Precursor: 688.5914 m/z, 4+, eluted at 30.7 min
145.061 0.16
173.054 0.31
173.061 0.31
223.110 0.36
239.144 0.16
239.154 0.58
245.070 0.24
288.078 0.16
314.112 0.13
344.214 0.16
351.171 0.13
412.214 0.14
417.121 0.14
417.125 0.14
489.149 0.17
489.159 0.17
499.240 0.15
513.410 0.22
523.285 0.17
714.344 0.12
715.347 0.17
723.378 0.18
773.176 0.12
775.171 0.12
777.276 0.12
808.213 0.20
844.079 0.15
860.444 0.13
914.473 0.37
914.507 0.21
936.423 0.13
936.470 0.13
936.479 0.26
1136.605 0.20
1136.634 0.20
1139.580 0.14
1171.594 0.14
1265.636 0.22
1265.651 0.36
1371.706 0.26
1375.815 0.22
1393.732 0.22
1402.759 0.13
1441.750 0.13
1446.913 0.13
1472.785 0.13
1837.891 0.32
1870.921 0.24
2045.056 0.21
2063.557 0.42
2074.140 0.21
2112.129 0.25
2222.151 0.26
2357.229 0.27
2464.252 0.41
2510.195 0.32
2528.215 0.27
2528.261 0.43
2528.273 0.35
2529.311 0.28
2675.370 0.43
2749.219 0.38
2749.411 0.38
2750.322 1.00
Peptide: DGDEIFHVDMAKKETVWRLEEFG (high)
Calculated mass: 2750.3010 Da; Explained intensity: 19%; Protein match: HLA class II histocompatibility antigen, DR alpha chain (HLA-DRA, P01903); Protein's organism: Homo sapiens; Precursor neutral mass: 2750.336 Da; Residues whose order the peaks leave open: D1-G2, F6-K12, T15-V16, W17-E21, F22-G23
Explained peaks: 145.061 = a2 | 173.054 = b2 | 223.110 = y2 | 288.078 = b3 | 417.125 = b4 | 860.444 = y21^3+ | 936.470 = y7 | 1136.605 = y9 | 1265.636 = y10 | 1393.732 = y11 | 2222.151 = y18 | 2464.252 = y20 | 2529.311 = b21

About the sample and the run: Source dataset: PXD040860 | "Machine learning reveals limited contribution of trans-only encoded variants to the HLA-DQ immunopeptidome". Sample source (organism): Homo sapiens. Conditions of this sample: run type: fraction series; strain: IHW09023; material: HLA-homozygous B lymphoblastoid cells; medium: RPMI with 15% fetal bovine serum and sodium pyruvate; extract: HLA-DQ-bound peptides (SPVL3 antibody affinity eluate); fraction: RP-HPLC fraction 24. Data were acquired on peptides that had not been treated with a protease. For these measurements the instrument was TripleTOF 5600.